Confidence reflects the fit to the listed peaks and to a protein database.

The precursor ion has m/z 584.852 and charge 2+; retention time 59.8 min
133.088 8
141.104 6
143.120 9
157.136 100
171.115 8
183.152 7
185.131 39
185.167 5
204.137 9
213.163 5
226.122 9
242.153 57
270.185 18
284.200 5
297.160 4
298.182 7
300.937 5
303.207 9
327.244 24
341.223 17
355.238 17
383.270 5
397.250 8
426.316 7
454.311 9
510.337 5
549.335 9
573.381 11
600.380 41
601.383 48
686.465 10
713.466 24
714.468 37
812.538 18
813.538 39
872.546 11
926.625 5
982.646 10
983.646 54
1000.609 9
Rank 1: APGAWIATLIR
Reliability: 90%
Mods: none
Molecular formula: C55H89N15O13
Monoisotopic mass: 1167.6764 Da
Backbone bonds with an ion: 6 of 10
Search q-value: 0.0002
From protein: CCA-adding enzyme (cca, A0A1D2KUV8)
Protein positions: 356-366
Matched peaks:
ion	m/z
a2	141.104
b3	226.122
b4	297.160
y10 2+	549.335
y5	573.381
y6	686.465
y7	872.546
y9	1000.609
Likely also present: AIGLVLPSLVGK (2+, m/z 583.89): b2 185.131, y2 204.137, b3 242.153, y3 303.207, b4 355.238, b5 454.311, y6 600.380, y7 713.466, y8 812.538, y10 982.646

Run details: The sample: material: bacterial cells; medium: meat simulation medium; time: exponential growth phase. Protease used: trypsin. Acquired on Q Exactive HF-X with HCD.